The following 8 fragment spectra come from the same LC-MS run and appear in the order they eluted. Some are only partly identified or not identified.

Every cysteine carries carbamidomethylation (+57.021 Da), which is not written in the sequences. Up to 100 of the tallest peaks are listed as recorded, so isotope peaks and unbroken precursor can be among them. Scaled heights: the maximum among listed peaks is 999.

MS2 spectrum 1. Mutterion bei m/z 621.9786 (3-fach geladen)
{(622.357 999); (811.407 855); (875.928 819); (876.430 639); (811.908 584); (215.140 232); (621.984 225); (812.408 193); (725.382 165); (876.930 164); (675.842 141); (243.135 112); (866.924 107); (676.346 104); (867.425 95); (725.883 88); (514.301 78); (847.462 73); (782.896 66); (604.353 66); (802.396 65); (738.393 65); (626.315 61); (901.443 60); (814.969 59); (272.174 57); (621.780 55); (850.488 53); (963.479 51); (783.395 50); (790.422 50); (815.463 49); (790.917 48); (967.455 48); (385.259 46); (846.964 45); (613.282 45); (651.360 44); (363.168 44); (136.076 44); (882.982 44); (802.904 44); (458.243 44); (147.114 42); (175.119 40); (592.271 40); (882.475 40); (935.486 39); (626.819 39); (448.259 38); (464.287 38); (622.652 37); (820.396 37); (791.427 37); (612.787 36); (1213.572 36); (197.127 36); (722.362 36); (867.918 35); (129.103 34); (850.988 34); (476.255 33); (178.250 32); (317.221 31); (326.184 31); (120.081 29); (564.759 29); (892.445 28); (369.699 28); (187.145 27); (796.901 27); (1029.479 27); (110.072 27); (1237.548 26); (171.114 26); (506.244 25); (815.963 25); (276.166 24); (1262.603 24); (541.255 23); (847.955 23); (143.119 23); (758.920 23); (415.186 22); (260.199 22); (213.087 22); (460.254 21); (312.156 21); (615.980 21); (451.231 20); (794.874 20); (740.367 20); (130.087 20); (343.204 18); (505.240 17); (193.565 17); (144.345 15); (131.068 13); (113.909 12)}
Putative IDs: unknown

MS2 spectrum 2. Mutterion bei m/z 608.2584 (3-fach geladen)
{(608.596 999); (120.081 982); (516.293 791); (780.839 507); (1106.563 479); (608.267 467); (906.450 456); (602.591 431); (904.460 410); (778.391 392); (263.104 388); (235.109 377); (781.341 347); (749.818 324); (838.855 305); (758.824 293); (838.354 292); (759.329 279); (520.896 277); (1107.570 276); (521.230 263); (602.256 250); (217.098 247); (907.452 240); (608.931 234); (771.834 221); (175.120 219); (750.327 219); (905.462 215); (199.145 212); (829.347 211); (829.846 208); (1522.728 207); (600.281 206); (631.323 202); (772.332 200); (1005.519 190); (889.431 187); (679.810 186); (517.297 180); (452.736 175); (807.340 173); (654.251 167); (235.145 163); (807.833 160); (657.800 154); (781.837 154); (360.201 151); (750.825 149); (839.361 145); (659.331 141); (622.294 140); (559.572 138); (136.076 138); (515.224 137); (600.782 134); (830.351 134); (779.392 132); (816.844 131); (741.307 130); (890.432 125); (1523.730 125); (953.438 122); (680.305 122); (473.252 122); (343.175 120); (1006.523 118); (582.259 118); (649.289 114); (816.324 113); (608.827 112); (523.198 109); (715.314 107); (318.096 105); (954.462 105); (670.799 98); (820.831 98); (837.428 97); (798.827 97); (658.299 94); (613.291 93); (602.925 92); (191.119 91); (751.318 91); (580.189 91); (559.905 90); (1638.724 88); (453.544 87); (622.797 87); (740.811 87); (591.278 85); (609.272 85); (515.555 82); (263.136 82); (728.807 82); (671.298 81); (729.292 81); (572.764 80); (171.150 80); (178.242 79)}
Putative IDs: unassigned

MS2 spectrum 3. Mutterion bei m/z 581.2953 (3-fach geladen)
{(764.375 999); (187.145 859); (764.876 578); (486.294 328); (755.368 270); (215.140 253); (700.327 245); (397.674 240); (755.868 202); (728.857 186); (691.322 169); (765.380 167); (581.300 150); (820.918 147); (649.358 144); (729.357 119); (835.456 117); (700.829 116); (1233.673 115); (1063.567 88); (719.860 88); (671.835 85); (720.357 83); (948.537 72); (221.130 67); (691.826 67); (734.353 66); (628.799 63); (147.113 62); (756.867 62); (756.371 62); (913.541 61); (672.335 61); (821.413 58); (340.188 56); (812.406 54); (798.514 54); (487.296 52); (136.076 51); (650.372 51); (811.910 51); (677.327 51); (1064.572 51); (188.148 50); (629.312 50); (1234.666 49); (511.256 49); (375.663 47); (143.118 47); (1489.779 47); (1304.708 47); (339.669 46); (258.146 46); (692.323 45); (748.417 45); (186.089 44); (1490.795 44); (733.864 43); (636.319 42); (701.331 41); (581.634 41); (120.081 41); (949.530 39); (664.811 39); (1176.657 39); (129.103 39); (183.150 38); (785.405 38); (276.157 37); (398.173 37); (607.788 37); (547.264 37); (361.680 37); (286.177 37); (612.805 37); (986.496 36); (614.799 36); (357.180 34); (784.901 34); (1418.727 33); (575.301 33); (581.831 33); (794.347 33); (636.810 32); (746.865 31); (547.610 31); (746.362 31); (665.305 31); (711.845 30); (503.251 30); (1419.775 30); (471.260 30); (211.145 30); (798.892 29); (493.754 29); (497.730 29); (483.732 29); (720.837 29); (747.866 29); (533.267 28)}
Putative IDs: no confident match

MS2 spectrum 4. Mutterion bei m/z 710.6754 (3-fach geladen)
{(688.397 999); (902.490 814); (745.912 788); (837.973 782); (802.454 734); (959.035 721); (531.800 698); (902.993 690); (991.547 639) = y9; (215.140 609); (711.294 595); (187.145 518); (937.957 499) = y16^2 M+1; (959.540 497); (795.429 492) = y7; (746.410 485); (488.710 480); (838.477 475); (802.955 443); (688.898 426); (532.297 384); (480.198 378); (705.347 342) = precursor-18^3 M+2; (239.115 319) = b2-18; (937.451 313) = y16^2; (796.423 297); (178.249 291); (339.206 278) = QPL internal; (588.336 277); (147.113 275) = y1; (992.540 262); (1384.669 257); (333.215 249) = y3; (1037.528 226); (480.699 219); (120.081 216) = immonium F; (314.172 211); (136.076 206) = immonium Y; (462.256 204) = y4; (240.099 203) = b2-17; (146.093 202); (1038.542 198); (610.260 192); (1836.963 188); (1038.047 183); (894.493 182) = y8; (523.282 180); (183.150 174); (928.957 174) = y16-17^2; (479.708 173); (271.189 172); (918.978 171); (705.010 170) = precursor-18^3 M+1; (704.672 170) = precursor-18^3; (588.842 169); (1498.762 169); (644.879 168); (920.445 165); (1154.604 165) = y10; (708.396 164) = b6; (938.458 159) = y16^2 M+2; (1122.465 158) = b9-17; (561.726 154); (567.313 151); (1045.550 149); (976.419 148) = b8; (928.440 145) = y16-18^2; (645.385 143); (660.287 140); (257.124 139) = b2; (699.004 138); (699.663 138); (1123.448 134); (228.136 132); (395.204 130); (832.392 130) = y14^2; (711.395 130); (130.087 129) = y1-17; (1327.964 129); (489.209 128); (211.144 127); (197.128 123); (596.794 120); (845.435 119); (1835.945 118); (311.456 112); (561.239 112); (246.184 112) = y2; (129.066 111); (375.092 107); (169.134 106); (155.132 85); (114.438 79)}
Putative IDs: {"QQPLQLDDYPVSFVESVK and a potassium ion in place of a proton (+37.956 Da), position not fixed by the fragments": 0.90}

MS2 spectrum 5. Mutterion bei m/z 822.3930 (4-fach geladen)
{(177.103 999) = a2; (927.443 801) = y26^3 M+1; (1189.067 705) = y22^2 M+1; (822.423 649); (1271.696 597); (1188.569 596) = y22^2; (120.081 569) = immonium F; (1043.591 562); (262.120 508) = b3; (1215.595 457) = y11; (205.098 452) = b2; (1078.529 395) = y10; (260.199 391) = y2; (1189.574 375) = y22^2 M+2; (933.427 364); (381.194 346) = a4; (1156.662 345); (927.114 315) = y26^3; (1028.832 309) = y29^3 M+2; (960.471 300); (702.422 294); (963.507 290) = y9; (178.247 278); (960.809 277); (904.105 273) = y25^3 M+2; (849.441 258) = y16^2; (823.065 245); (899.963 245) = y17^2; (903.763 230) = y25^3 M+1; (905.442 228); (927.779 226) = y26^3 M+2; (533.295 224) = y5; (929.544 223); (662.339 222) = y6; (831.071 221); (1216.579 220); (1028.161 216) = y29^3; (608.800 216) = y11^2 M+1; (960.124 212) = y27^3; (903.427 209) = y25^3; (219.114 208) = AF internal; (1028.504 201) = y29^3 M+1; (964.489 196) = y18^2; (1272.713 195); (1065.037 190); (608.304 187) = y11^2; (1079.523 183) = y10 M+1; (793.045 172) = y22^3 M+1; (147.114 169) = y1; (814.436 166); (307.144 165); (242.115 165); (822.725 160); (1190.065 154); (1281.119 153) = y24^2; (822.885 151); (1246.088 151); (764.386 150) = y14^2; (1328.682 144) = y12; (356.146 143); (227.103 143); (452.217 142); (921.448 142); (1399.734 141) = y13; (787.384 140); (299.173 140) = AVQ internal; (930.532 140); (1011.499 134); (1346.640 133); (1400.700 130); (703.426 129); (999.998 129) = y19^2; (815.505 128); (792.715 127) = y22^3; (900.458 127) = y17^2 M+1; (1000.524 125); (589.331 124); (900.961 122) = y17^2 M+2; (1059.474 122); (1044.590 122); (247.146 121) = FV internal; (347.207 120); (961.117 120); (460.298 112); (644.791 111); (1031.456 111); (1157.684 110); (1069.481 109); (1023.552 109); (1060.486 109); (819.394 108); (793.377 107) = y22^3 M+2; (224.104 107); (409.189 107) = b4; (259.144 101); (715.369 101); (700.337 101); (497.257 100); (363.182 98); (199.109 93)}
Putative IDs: {"GFGFVAFANPEEAETAVQALHDSTIEGTDLK and a sodium ion in place of a proton (+21.982 Da), position not fixed by the fragments": 0.90}

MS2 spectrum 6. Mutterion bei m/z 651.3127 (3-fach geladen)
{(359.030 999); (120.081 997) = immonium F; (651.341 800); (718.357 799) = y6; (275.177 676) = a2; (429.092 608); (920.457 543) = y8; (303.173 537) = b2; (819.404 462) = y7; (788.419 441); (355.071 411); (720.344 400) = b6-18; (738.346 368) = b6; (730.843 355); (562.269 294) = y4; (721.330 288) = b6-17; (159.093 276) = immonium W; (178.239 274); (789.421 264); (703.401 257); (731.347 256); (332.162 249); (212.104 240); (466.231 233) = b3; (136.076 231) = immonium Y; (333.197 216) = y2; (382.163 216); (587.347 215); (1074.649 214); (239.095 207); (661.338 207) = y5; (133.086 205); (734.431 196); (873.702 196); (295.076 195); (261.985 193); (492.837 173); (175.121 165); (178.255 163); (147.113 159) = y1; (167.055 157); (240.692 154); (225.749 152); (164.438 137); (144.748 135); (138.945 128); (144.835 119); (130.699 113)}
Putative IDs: {"(+26)-IYYNTGFFTTGVDNWK": 0.90}

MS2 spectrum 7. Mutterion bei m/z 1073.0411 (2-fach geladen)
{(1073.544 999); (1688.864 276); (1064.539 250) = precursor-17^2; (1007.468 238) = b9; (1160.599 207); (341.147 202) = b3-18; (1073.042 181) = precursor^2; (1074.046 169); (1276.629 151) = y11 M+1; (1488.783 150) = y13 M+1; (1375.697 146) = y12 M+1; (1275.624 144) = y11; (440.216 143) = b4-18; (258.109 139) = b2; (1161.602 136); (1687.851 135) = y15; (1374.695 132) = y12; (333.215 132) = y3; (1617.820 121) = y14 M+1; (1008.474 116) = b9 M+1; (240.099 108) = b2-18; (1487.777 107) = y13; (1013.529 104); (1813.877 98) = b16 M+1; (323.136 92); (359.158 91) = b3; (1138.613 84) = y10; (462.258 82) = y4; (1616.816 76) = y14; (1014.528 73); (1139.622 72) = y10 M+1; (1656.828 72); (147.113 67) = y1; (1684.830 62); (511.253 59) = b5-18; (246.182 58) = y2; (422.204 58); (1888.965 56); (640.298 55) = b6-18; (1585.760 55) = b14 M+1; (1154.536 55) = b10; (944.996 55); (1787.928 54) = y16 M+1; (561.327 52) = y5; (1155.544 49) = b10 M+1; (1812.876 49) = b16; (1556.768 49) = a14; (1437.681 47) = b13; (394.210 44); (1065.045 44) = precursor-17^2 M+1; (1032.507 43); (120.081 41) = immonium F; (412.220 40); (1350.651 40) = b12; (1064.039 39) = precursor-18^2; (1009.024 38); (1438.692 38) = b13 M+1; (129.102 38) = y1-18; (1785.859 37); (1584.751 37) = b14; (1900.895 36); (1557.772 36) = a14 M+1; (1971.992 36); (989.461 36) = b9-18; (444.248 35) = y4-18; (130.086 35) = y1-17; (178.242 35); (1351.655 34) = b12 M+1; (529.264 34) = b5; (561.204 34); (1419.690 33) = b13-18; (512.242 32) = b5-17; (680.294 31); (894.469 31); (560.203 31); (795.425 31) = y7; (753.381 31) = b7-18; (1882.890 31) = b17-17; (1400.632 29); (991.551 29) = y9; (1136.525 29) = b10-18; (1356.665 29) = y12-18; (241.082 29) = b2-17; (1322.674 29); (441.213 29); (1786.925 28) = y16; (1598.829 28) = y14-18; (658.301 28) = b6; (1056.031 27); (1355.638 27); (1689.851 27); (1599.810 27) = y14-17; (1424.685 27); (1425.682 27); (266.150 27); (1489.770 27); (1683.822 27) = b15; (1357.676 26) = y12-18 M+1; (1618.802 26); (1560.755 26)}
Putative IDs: {"EQTVAELVDFPVSFVESVK and a sodium ion in place of a proton (+21.982 Da), position not fixed by the fragments": 0.90}

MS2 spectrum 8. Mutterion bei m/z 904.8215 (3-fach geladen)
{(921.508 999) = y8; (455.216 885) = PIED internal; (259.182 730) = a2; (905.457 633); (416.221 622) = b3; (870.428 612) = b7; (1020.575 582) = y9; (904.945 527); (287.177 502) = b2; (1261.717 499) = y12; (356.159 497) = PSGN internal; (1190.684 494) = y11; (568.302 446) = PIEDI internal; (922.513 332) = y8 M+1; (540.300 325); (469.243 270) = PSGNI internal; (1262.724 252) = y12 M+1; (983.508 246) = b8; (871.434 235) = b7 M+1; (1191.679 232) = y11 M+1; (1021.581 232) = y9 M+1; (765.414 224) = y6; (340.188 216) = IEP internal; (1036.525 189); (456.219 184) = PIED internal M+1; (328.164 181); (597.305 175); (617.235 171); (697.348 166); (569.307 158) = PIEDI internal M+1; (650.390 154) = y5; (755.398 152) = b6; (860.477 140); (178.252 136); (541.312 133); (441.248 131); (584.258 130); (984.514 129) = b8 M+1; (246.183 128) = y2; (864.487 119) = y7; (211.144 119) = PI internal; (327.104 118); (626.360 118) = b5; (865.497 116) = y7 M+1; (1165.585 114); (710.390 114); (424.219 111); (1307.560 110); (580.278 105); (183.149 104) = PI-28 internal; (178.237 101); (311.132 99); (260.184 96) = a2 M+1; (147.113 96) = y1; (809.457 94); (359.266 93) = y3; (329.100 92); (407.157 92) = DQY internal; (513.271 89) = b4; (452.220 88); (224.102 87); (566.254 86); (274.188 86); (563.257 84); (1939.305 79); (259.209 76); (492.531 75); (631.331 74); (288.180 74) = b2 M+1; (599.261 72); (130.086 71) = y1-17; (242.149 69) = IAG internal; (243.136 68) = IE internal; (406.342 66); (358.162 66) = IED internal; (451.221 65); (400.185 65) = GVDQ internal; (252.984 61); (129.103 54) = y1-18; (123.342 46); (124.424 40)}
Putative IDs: {"(+26)-FIEPIEDIPSGNIAGLVGVDQYLVK": 0.90}

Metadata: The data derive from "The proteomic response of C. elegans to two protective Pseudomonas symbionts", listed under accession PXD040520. Sample source (organism): Caenorhabditis elegans. About 1,500 worms per replicate were lysed with SDS/guanidinium buffer, sonicated with glass beads, reduced, alkylated and digested by SP3. Label-free DDA HCD nanoLC-MS/MS used a 2 h gradient on a 50 cm C18 column with an Orbitrap Fusion Lumos. The sample: material: whole body; genotype: wild type; treatment: Pseudomonas lurida MYb11; time: 12 h post L4 (young adult); medium: peptone-free medium plates. Digestion was done with trypsin. Note that the data were acquired on Orbitrap Fusion Lumos with HCD fragmentation.